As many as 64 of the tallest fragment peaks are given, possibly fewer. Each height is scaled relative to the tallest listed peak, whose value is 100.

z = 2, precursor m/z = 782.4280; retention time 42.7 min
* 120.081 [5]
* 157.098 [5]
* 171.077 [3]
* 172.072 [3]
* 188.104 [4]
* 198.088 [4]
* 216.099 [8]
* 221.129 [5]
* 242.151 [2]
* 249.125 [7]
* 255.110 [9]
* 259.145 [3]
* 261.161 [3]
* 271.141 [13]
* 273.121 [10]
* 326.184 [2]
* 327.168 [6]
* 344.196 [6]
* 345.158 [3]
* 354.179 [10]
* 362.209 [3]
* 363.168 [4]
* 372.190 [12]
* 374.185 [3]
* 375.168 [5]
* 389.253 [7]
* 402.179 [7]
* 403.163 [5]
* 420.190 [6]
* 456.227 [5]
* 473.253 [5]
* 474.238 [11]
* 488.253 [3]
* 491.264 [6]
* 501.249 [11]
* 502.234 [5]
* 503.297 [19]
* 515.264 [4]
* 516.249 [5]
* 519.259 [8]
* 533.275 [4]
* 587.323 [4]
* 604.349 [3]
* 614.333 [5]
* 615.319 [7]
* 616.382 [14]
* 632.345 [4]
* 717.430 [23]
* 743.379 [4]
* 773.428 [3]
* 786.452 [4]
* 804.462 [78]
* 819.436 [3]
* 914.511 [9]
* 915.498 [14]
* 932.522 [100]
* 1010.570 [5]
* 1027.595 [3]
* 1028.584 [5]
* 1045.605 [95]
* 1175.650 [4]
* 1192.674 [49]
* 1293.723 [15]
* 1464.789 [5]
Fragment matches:
| m/z | ion |
|---|---|
| 389.25 | y3 |
| 503.30 | y4 |
| 616.38 | y5 |
| 717.43 | y6 |
| 804.46 | y7 |
| 932.52 | y8 |
| 1045.61 | y9 |
| 1192.67 | y10 |
| 1293.72 | y11 |
| 1464.79 | y13 |
| 157.10 | b2 |
| 271.14 | b3 |
| 372.19 | b4 |
| 519.26 | b5 |
| 632.35 | b6 |
| 786.45 | y7-H2O |
| 914.51 | y8-H2O |
| 915.50 | y8-NH3 |
| 1027.60 | y9-H2O |
| 1028.58 | y9-NH3 |
| 1175.65 | y10-NH3 |
| 354.18 | b4-H2O |
| 501.25 | b5-H2O |
| 502.23 | b5-NH3 |
| 614.33 | b6-H2O |
| 615.32 | b6-NH3 |
| 743.38 | b7-NH3 |
| 344.20 | a4 |
| 491.26 | a5 |
| 604.35 | a6 |
| 773.43 | prec-H2O 2+ |
| 172.07 | int. GN |
| 188.10 | int. NT-CO |
| 198.09 | int. NT-H2O |
| 216.10 | int. NT |
| 221.13 | int. TF-CO |
| 242.15 | int. LQ |
| 249.13 | int. TF |
| 255.11 | int. GNT-H2O |
| 261.16 | int. FL |
| 273.12 | int. GNT |
| 345.16 | int. NTF-H2O |
| 362.21 | int. TFL |
| 363.17 | int. NTF |
| 420.19 | int. GNTF |
| 120.08 | immonium F |
Candidate sequences: {"VGNTFLQSTINRTI": 0.99}
Mods: none; Mass error: -0.1 ppm; Explained intensity: 88%; Bond coverage: 11 of 13; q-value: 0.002; Taxon: Faecalibacterium duncaniae; Observed mass: 1562.841 Da

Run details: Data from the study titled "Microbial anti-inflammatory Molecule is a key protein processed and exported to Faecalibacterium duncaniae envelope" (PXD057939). The sample was sourced from Faecalibacterium duncaniae. The study characterises the localisation and processing of the anti-inflammatory protein MAM in Faecalibacterium duncaniae A2-165. Culture supernatant peptides were sampled across growth (6, 9, 18, 25 h; four replicate cultures), and envelope and cytoplasmic fractions and a LiCl surface extract were profiled by proteomics. The sample: strain: A2-165; medium: BHIS-GAC (brain heart infusion, yeast extract, glucose, acetate, cysteine); material: culture supernatant; extract: Oasis HLB solid-phase extraction, 10 kDa filtrate (peptides); time: 25 h (late stationary phase). Take into account that no protease digestion was applied to these peptides. Fragmentation: HCD; instrument: Orbitrap Fusion Lumos.